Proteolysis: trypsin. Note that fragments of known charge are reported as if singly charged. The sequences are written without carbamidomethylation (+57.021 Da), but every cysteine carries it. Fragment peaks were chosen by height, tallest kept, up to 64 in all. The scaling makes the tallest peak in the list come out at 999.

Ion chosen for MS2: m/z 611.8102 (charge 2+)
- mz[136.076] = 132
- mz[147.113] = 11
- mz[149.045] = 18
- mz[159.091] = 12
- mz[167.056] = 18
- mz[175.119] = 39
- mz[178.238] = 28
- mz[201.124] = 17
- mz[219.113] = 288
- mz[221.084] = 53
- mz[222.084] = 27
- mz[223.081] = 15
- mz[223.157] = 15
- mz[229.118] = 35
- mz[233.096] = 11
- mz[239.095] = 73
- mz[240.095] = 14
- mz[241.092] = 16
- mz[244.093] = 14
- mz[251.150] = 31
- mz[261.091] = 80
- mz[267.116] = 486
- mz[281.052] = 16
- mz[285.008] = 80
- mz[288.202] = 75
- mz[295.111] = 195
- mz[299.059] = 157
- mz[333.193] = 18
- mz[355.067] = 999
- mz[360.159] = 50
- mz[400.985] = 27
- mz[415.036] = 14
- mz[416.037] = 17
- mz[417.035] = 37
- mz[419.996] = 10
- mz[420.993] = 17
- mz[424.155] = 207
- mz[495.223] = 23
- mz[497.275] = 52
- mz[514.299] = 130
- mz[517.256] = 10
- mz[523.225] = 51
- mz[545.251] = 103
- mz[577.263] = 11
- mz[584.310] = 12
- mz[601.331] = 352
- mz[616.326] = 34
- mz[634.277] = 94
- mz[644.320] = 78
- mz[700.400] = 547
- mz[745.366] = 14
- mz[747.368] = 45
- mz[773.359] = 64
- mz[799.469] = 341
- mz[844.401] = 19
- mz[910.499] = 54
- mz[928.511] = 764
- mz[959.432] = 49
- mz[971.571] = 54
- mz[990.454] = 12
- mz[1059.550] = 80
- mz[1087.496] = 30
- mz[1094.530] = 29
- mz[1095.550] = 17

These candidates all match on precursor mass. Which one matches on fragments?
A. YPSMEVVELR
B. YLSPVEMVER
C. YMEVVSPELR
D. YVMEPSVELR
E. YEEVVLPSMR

C fits best. The counts of b and y ions that match are 3 for A, 2 for B, 11 for C, 5 for D and 2 for E.

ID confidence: near certain, 99%
Explained peaks: 136.076 imm(Y), 175.119 y1, 201.124 int EV-CO, 229.118 int EV, 233.096 int ME-CO, 261.091 int ME, 267.116 a2, 288.202 y2, 295.111 b2, 360.159 int MEV, 424.155 b3, 497.275 y4-NH3, 514.299 y4, 523.225 b4, 584.310 y5-NH3, 601.331 y5, 700.400 y6, 799.469 y7, 910.499 y8-H2O, 928.511 y8, 1059.550 y9